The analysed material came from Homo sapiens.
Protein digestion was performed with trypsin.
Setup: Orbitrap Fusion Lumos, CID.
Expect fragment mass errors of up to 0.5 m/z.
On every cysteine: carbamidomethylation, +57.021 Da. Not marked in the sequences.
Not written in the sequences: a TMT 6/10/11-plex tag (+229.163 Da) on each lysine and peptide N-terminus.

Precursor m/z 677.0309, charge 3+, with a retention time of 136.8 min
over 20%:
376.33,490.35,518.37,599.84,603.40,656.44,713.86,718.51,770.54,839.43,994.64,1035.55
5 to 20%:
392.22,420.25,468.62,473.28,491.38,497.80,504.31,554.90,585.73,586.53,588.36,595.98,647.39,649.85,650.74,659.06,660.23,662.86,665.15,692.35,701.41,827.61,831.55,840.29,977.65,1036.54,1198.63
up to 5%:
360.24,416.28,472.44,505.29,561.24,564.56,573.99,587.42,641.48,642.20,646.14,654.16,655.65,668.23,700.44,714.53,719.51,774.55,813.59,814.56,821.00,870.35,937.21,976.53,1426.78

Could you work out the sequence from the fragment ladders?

The uncharged mass of the precursor at m/z 677.0309 (3+) is 2028.071 Da.

Stepping through the y ions from the C-terminus, beginning from water plus a proton (19.018):
y1 376.33: +357.31 = K(+229.16)
y2 490.35: +114.02 = N
y3 603.40: +113.05 = L/I
y4 718.51: +115.11 = D
y5 831.55: +113.04 = L/I
y6 994.64: +163.09 = Y
From the final y ion to the full peptide (MH+): 1034.44 = residues left unassigned

Reading the b ions from the N-terminus, with a proton (1.007) as the start:
b 561.24: +560.23 = residues left unassigned
b 692.35: +131.11 = M
b 839.43: +147.08 = tentatively F, or M(+15.99)
b 1035.55: +196.12 = a gap that may be P + V (this step gives no order)
b 1198.63: +163.08 = Y
b 1426.78: +228.15 = a gap that may be D + L/I, or E + V, or M + P, or N + N (this step gives no order)
(MH+ - H2O) less the final b ion: 584.29 = residues left unassigned

Sequence with mass gaps: [560.23]M[147.08][196.12]YLDLNK. Mass does not tell L from I, so L stands for either.

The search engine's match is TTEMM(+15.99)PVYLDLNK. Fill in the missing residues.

- (+229.16)-TTE: calculated 560.301, observed 560.23
- M(+15.99): calculated 147.035, observed 147.08
- PV: calculated 196.121, observed 196.12
The peptide's calculated mass is 2028.068 Da.

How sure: 90%
Close rivals: TTEM(+15.99)MPVYLDLNK [5%]
Fragment assignments for the first candidate:
ion	m/z
y1	376.33
y2	490.35
y3	603.40
y4	718.51
y5	831.55
y5++	416.28
y6	994.64
y6++	497.80
y8++	595.98
b3	561.24
b4	692.35
b5	839.43
b5++	420.25
b7	1035.55
b7++	518.37
b8	1198.63
b8++	599.84
b9++	656.44
b10	1426.78
b10++	713.86
b11++	770.54
b12++	827.61
y2-H2O	472.44
y2-NH3	473.28
y4-H2O	700.44
y4-NH3	701.41
y5-H2O	813.59
y5-NH3	814.56
b9-H2O++	647.39
y2 M+1	491.38
y4 M+1	719.51
b5 M+1	840.29
b7 M+1	1036.54